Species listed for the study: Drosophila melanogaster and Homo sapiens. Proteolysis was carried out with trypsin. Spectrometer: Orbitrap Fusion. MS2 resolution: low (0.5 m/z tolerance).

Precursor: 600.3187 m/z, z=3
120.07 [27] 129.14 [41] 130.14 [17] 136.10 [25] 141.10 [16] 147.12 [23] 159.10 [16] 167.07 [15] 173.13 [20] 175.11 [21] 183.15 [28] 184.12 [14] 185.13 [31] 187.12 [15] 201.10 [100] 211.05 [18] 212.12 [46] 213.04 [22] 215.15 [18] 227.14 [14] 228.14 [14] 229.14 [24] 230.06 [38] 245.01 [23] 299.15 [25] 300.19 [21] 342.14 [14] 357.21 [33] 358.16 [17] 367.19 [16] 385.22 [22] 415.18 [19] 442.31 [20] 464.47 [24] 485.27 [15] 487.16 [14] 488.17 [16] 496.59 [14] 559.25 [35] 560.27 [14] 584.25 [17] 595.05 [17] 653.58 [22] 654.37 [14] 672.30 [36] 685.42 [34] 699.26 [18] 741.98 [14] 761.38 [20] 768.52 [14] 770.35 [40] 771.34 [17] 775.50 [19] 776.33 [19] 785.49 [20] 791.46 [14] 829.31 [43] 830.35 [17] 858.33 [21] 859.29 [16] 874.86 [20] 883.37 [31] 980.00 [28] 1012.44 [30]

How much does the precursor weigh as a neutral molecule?
It comes to 1797.934 Da, via (m/z − 1.00728) × 3.

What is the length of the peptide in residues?
Its length is 16 residues.

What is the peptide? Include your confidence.
- DNSLDEIELADVKPIK, 99%

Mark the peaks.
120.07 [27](unknown) 129.14 [41](y1-H2O) 130.14 [17](unknown) 136.10 [25](unknown) 141.10 [16](unknown) 147.12 [23](y1) 159.10 [16](unknown) 167.07 [15](unknown) 173.13 [20](unknown) 175.11 [21](unknown) 183.15 [28](unknown) 184.12 [14](unknown) 185.13 [31](unknown) 187.12 [15](unknown) 201.10 [100](unknown) 211.05 [18](unknown) 212.12 [46](unknown) 213.04 [22](unknown) 215.15 [18](unknown) 227.14 [14](unknown) 228.14 [14](unknown) 229.14 [24](unknown) 230.06 [38](b2) 245.01 [23](unknown) 299.15 [25](unknown) 300.19 [21](unknown) 342.14 [14](unknown) 357.21 [33](y3) 358.16 [17](unknown) 367.19 [16](unknown) 385.22 [22](unknown) 415.18 [19](unknown) 442.31 [20](y8++) 464.47 [24](unknown) 485.27 [15](y4) 487.16 [14](unknown) 488.17 [16](unknown) 496.59 [14](unknown) 559.25 [35](unknown) 560.27 [14](unknown) 584.25 [17](y5) 595.05 [17](unknown) 653.58 [22](unknown) 654.37 [14](unknown) 672.30 [36](unknown) 685.42 [34](y12++) 699.26 [18](y6) 741.98 [14](y13++) 761.38 [20](unknown) 768.52 [14](unknown) 770.35 [40](y7 or b14++) 771.34 [17](unknown) 775.50 [19](unknown) 776.33 [19](unknown) 785.49 [20](y14++) 791.46 [14](unknown) 829.31 [43](unknown) 830.35 [17](unknown) 858.33 [21](unknown) 859.29 [16](unknown) 874.86 [20](unknown) 883.37 [31](y8) 980.00 [28](unknown) 1012.44 [30](y9)